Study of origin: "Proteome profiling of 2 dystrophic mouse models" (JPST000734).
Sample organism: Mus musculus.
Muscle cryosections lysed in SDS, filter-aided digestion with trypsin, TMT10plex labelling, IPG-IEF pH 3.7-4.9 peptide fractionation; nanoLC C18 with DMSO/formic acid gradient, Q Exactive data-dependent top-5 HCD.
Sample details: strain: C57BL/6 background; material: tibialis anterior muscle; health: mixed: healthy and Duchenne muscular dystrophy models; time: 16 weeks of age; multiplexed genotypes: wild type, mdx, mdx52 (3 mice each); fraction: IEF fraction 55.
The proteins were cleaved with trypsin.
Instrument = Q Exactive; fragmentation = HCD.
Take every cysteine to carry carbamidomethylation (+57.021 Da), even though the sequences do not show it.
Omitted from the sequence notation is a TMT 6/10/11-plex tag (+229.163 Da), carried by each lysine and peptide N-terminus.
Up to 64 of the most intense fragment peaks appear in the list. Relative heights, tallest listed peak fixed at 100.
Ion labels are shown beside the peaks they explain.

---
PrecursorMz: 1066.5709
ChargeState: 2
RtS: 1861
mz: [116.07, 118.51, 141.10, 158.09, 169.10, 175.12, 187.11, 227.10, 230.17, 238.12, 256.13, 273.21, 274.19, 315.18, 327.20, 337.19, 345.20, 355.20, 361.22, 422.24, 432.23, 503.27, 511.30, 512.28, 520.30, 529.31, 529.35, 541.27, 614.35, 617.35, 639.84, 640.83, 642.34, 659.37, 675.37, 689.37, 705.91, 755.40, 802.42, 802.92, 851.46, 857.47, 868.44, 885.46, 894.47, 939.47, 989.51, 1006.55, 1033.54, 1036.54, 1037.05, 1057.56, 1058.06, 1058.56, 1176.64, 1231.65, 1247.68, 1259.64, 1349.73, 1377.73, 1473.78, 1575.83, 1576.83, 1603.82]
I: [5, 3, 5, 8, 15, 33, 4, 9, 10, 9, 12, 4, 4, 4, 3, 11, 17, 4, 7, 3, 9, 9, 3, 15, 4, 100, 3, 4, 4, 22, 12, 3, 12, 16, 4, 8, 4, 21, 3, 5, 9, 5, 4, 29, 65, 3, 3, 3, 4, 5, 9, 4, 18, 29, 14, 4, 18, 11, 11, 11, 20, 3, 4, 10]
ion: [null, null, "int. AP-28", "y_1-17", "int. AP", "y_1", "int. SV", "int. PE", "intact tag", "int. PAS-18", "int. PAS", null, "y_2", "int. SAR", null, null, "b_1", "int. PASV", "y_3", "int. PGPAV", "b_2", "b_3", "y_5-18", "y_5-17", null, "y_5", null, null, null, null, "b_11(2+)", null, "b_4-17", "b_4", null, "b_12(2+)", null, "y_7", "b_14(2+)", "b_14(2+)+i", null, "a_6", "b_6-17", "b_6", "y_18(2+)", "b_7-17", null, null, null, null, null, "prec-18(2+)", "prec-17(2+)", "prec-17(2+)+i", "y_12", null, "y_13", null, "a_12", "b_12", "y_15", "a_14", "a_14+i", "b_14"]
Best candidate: N[+0.9840]SARPEAPGPAVPEPASVR
Probability correct: 99%
PTMs: deamidation on N1 | Theoretical neutral mass: 2131.1225 Da | Mass error: +2.2 ppm | Intensity explained: 83% | Cleavages seen: 12 of 18 | Order taken from the database: P5-E6, P8-A11, P13-E14, P15-A16